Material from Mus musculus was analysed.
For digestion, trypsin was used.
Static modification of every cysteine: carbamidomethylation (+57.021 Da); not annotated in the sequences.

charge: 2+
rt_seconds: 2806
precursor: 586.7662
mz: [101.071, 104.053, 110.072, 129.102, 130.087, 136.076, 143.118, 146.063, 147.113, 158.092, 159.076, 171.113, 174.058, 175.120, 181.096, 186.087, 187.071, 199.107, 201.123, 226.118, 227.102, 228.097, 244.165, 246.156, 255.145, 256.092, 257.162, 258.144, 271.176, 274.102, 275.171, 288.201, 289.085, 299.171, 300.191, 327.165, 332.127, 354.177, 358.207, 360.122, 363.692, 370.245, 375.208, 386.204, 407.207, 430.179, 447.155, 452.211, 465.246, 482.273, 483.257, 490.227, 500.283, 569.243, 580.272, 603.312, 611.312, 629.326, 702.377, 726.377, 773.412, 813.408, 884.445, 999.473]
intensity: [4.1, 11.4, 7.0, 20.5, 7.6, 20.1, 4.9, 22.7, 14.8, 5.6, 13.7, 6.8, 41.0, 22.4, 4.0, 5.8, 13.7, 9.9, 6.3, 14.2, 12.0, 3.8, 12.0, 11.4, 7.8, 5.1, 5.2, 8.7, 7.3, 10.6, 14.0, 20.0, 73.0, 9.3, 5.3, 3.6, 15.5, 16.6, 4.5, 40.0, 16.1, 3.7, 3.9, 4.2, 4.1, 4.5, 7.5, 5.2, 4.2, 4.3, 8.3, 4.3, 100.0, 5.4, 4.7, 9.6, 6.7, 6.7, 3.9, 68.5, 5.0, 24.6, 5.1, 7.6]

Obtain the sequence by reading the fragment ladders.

The precursor appears at m/z 586.7662 with charge 2+; its neutral mass is 1171.518 Da.

The y series is read from the C-terminus and starts from water plus a proton (19.018):
y1 147.113: +128.095 = K
y2 275.171: +128.058 = Q
y4 500.283: +225.112 = a gap that could be P + Q
y5 629.326: +129.043 = E
y6 726.377: +97.051 = P
y7 813.408: +87.031 = S
y8 884.445: +71.037 = A
y9 999.473: +115.028 = D
What is left from the last y ion to MH+: 173.05 = M with the terminal +42.01

b series, read from the N-terminus, starting from a proton (1.007):
b1 174.058: +173.051 = M with the terminal +42.01
b2 289.085: +115.027 = D
b3 360.122: +71.037 = A
b4 447.155: +87.033 = S

Combined: (ac)-MDASPE[225.112 Da]QK. These steps give only the mass of each gap.

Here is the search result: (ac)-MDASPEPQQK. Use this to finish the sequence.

The gap of 225.112 is PQ, calculated 225.111.
Its calculated mass is 1171.518 Da, and the precursor gives 1171.518.

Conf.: 99%
Ion assignments:
  147.113 y1
  275.171 y2
  500.283 y4
  629.326 y5
  726.377 y6
  363.692 y6++
  813.408 y7
  407.207 y7++
  884.445 y8
  999.473 y9
  174.058 b1
  289.085 b2
  360.122 b3
  447.155 b4
  129.102 y1-H2O
  130.087 y1-NH3
  257.162 y2-H2O
  258.144 y2-NH3
  386.204 y3-NH3
  482.273 y4-H2O
  483.257 y4-NH3
  611.312 y5-H2O
  146.063 a1
  332.127 a3
  159.076 int AS
  187.071 int DA
  199.107 int PE-CO
  226.118 int PQ
  227.102 int PE
  256.092 int DAS-H2O
  274.102 int DAS
  354.177 int PQQ
  452.211 int PEPQ
  580.272 int PEPQQ
  101.071 immonium Q
  104.053 immonium M